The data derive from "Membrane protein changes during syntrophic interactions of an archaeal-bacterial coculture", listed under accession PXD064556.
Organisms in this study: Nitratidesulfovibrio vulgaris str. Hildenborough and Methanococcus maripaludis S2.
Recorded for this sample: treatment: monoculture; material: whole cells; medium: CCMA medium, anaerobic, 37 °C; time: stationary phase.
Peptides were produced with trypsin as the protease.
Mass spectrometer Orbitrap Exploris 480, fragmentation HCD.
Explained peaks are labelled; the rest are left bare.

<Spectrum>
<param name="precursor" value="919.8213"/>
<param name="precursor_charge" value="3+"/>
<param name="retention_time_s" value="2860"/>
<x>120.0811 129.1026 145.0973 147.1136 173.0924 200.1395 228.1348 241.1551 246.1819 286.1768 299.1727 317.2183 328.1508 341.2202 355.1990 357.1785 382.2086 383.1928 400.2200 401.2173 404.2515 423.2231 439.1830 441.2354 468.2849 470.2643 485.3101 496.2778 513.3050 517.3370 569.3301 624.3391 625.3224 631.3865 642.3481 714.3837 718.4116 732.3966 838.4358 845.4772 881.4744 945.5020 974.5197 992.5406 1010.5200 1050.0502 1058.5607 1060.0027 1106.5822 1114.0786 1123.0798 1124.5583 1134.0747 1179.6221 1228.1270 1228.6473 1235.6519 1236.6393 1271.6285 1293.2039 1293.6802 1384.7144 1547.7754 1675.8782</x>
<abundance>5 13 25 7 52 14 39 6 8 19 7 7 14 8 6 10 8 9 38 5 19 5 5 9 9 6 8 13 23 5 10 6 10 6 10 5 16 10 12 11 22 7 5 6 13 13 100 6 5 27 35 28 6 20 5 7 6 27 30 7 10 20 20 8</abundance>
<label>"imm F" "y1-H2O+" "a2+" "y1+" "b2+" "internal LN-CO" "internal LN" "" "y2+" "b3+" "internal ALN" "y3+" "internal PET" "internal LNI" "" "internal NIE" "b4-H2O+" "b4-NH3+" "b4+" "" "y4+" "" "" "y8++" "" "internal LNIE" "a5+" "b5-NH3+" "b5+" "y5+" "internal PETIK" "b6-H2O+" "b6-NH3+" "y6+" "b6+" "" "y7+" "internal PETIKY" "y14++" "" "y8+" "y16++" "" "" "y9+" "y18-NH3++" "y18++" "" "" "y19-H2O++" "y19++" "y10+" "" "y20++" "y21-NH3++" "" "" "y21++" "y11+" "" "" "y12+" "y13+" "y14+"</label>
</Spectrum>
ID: TALNIEPETIKYLFNEYSNISAVK
Posterior probability: 0.99
Molecular formula: C126H197N29O40 | Calculated mass: 2756.4273 Da | Order not shown by the fragments: T1-A2, P7-E8, T9-I10